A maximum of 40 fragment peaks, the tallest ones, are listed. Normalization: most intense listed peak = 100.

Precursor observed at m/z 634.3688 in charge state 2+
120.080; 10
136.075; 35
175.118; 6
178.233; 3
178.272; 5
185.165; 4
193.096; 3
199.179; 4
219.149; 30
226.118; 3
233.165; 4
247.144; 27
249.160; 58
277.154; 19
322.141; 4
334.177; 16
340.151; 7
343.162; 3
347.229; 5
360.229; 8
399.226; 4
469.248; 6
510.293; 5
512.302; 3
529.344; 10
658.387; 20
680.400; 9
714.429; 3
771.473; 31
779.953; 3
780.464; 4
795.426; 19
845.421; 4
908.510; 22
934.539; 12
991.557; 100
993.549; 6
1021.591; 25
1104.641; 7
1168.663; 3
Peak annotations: 347.229 [y3] | 510.293 [y4] | 680.400 [y6] | 795.426 [y7] | 908.510 [y8] | 1021.591 [y9] | 1168.663 [y10] | 247.144 [b2] | 360.229 [b3] | 219.149 [a2] | 399.226 [int LLDG] | 120.080 [Imm-F] | 136.075 [Imm-Y]
Best match: VFLLDGIYSLK (confidence 99%)
Modifications: none | Formula: C62H98N12O16 | Mass error: +0.5 ppm | Explained intensity: 37% | Bonds covered: 7 of 10 | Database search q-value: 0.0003
Further peaks fit a co-eluting peptide: YLGYLEQLLR/2 at m/z 634.36, with 175.118 [y1] | 277.154 [b2] | 334.177 [b3] | 529.344 [y4] | 658.387 [y5] | 771.473 [y6] | 934.539 [y7] | 991.557 [y8] | 1104.641 [y9]

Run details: Sample details: organism: Saccharomyces cerevisiae. enzyme=trypsin. The method of fragmentation was HCD.